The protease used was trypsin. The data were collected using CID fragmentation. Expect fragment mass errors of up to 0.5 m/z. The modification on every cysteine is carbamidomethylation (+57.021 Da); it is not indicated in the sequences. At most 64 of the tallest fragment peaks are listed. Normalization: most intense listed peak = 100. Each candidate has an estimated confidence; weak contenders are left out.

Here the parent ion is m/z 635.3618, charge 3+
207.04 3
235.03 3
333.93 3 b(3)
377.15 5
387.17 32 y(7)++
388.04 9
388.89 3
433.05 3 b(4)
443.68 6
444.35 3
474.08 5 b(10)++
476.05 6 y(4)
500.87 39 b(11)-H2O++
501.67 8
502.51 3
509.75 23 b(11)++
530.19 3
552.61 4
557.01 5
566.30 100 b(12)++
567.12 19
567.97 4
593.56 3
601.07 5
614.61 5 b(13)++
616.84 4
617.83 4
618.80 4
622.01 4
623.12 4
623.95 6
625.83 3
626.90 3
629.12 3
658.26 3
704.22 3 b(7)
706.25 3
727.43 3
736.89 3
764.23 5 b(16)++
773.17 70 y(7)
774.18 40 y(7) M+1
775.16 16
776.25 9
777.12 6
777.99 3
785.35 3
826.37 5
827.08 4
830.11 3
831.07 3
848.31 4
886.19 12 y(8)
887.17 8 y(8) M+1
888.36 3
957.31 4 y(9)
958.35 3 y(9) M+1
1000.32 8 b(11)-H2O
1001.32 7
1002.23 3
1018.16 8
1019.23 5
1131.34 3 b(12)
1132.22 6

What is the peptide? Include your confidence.
YAVVSAIAATAIPSLVMAR - high

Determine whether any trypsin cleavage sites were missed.
No, none.

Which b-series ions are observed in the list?
b3, b4, b7, b10, b11, b12, b13 and b16.